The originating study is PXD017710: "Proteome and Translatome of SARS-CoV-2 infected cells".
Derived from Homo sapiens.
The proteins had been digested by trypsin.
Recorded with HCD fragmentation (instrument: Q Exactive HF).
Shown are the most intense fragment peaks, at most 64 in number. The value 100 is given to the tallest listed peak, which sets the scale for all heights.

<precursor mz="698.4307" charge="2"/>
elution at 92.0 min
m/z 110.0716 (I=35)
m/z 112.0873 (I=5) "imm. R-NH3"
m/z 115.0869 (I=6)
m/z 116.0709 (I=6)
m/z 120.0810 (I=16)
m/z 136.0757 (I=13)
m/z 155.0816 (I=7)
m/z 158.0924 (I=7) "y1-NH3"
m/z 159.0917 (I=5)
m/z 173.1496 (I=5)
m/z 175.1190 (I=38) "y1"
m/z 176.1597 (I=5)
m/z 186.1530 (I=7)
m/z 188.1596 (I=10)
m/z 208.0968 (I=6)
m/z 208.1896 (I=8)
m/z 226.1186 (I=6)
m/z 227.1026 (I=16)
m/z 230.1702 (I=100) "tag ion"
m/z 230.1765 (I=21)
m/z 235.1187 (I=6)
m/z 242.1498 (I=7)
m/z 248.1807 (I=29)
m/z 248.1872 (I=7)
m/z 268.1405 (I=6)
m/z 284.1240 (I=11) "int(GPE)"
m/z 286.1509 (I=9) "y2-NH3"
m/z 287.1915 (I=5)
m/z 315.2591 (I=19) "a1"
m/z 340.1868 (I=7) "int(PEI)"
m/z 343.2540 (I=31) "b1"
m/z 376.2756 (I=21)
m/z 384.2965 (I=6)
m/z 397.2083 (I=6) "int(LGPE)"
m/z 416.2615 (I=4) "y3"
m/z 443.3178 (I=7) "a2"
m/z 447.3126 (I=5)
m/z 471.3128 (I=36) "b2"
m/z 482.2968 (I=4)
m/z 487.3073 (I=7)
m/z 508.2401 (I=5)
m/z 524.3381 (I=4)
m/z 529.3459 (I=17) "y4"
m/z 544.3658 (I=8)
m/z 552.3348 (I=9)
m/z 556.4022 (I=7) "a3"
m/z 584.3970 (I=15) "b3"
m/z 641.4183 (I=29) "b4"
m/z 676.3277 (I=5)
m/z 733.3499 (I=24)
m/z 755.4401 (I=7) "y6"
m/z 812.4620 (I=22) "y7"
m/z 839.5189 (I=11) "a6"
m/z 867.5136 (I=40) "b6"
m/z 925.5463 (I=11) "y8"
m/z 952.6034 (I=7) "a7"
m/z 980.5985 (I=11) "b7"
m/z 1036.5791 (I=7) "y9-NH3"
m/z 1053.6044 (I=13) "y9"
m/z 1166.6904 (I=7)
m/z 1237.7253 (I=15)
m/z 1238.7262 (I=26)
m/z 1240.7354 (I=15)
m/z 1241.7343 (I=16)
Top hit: (tmt)-LQLGPEILQR (secure, 99%)
Precursor error: +1.4 ppm; Intensity explained: 54%; Cleavages seen: 7 of 9; Taxon: Homo sapiens; Precursor neutral mass: 1394.847 Da